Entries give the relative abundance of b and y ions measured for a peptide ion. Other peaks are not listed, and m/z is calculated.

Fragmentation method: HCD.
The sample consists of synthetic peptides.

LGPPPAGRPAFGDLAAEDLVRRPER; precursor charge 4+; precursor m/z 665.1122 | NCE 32
171.1128 61 b(2)
175.1190 165 y(1)
268.1656 61 b(3)
365.2183 25 b(4)
401.2143 34 y(3)
463.2881 98 y(7)^2
520.8016 44 y(8)^2
709.0469 16 y(19)^3
709.3830 22 b(15)^2
732.7260 36 y(20)^3
765.0768 855 y(21)^3
797.4278 999 y(22)^3
829.7787 126 y(23)^3
848.7858 192 y(24)^3

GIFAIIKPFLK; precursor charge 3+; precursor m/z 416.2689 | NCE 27
147.1128 140 y(1)
171.1128 232 b(2)
252.6627 18 y(4)^2
260.1969 70 y(2)
316.7101 13 y(5)^2
318.1812 34 b(3)
373.2522 67 y(6)^2
389.2183 21 b(4)
407.2653 21 y(3)
429.7942 475 y(7)^2
465.3128 476 y(8)^2
502.3024 8 b(5)
504.3181 460 y(4)
538.8470 999 y(9)^2
595.3890 8 y(10)^2
632.4130 367 y(5)
745.4971 546 y(6)
858.5811 328 y(7)
929.6182 73 y(8)

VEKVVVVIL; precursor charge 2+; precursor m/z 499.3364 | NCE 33
132.1019 576 y(1)
229.1183 69 b(2)
245.1860 481 y(2)
327.7129 48 b(6)^2
357.2133 111 b(3)
456.2816 292 b(4)
555.3501 443 b(5)
654.4185 999 b(6)
753.4869 788 b(7)
866.5710 70 b(8)

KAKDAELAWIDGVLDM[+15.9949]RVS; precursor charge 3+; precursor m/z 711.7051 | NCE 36
106.0499 101 y(1)
200.1394 164 b(2)
205.1183 42 y(2)
328.2343 127 b(3)
361.2194 155 y(3)
368.6866 144 y(6)^2
378.7162 88 b(7)^2
414.2347 143 b(8)^2
418.2207 45 y(7)^2
443.2613 93 b(4)
507.2744 343 b(9)^2
508.2548 923 y(4)
514.2984 169 b(5)
563.8164 96 b(10)^2
621.3299 78 b(11)^2
623.2817 718 y(5)
643.3409 326 b(6)
649.8406 68 b(12)^2
699.3748 100 b(13)^2
736.3658 939 y(6)
756.4250 350 b(7)
813.4303 29 b(15)^2
827.4622 999 b(8)
835.4342 104 y(7)
892.4557 514 y(8)
903.4406 36 y(16)^2
1007.4826 612 y(9)
1013.5414 524 b(9)
1014.5328 468 b(18)^2
1120.5667 150 y(10)
1126.6255 38 b(10)
1298.6740 26 b(12)

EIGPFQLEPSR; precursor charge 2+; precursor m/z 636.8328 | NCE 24
175.1190 21 y(1)
243.1339 106 b(2)
262.1510 20 y(2)
300.1554 18 b(3)
359.2037 639 y(3)
365.1981 6 y(6)^2
438.7323 20 y(7)^2
487.2587 426 y(8)^2
488.2463 386 y(4)
515.7695 999 y(9)^2
544.2766 40 b(5)
572.3115 54 y(10)^2
601.3304 365 y(5)
672.3351 74 b(6)
729.3890 212 y(6)
785.4192 33 b(7)
876.4574 54 y(7)
914.4618 53 b(8)
973.5101 100 y(8)
1030.5316 356 y(9)
1098.5466 2 b(10)
1143.6157 2 y(10)

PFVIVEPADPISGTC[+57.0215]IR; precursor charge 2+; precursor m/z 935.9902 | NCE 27
175.1190 6 y(1)
245.1284 250 b(2)
344.1969 489 b(3)
457.2809 304 b(4)
556.3494 195 b(5)
593.7979 45 y(11)^2
606.3028 26 y(5)
658.3192 7 y(12)^2
685.3920 255 b(6)
693.3348 34 y(6)
782.4447 5 b(7)
813.9296 7 y(15)^2
903.4717 402 y(8)
968.5088 34 b(9)
1018.4986 35 y(9)
1089.5358 36 y(10)
1186.5885 999 y(11)
1315.6311 419 y(12)
1414.6995 331 y(13)
1527.7836 128 y(14)
1626.8519 36 y(15)

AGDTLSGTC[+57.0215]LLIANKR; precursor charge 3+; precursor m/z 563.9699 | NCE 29
129.0659 98 b(2)
175.1190 41 y(1)
244.0928 109 b(3)
301.1927 15 y(5)^2
303.2139 16 y(2)
345.1405 105 b(4)
357.7347 7 y(6)^2
417.2568 48 y(3)
458.2245 42 b(5)
488.2939 186 y(4)
494.2920 57 y(8)^2
544.8159 60 y(9)^2
545.2566 15 b(6)
573.3266 257 y(10)^2
601.3780 230 y(5)
616.8427 999 y(11)^2
673.3846 432 y(12)^2
714.4621 176 y(6)
723.9085 202 y(13)^2
781.4219 165 y(14)^2
809.9327 161 y(15)^2
827.5461 80 y(7)
976.4404 7 b(10)
987.5768 60 y(8)
1088.6245 14 y(9)
1145.6460 38 y(10)
1232.6780 53 y(11)

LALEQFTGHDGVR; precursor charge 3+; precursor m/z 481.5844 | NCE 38
175.1190 267 y(1)
185.1284 627 b(2)
274.1874 29 y(2)
292.1510 188 y(5)^2
298.2125 22 b(3)
320.6617 134 y(6)^2
331.2088 999 y(3)
371.1855 284 y(7)^2
444.7198 121 y(8)^2
446.2358 315 y(4)
508.7491 21 y(9)^2
573.2703 38 y(10)^2
583.2947 228 y(5)
585.2829 8 b(11)^2
629.8124 23 y(11)^2
640.3162 702 y(6)
741.3638 843 y(7)
888.4323 689 y(8)
1016.4908 214 y(9)
1145.5334 114 y(10)

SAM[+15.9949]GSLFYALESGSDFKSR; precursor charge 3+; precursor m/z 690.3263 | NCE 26
159.0764 159 b(2)
175.1190 17 y(1)
262.1510 14 y(2)
269.1608 25 y(4)^2
306.1118 68 b(3)
363.1333 42 b(4)
398.7010 17 y(7)^2
442.2170 65 y(8)^2
450.1653 41 b(5)
506.7383 39 y(9)^2
537.3143 35 y(4)
563.2804 58 y(10)^2
598.7990 95 y(11)^2
652.3413 16 y(5)
680.3306 206 y(12)^2
710.3178 14 b(7)
739.3734 14 y(6)
753.8648 363 y(13)^2
796.3948 98 y(7)
810.4069 307 y(14)^2
853.9229 222 y(15)^2
882.4336 999 y(16)^2
883.4268 450 y(8)
944.4182 25 b(9)
955.9513 577 y(17)^2
1012.4694 142 y(9)
1125.5535 65 y(10)
1196.5906 54 y(11)
1359.6539 16 y(12)

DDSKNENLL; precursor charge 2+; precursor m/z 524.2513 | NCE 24
132.1019 469 y(1)
231.0612 284 b(2)
245.1860 210 y(2)
318.0932 32 b(3)
345.1405 7 b(6)^2
359.2289 19 y(3)
402.1619 435 b(7)^2
446.1881 17 b(4)
458.7040 406 b(8)^2
466.7378 9 y(8)^2
488.2715 5 y(4)
560.2311 22 b(5)
602.3144 9 y(5)
689.2737 110 b(6)
730.4094 50 y(6)
803.3166 999 b(7)
817.4414 218 y(7)
916.4007 470 b(8)

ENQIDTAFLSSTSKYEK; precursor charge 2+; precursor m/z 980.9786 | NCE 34
147.1128 845 y(1)
244.0928 415 b(2)
372.1514 671 b(3)
439.2187 334 y(3)
654.3457 305 y(5)
842.4254 559 y(7)
919.4156 300 b(8)
929.4575 999 y(8)
1042.5415 837 y(9)
1189.6100 611 y(10)
1260.6471 521 y(11)
1361.6947 352 y(12)
1476.7217 825 y(13)
1589.8058 386 y(14)

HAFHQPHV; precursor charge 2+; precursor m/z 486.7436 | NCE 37
209.1033 924 b(2)
255.1452 999 y(2)
311.1483 417 b(5)^2
352.1979 756 y(3)
356.1717 466 b(3)
493.2306 254 b(4)
621.2892 539 b(5)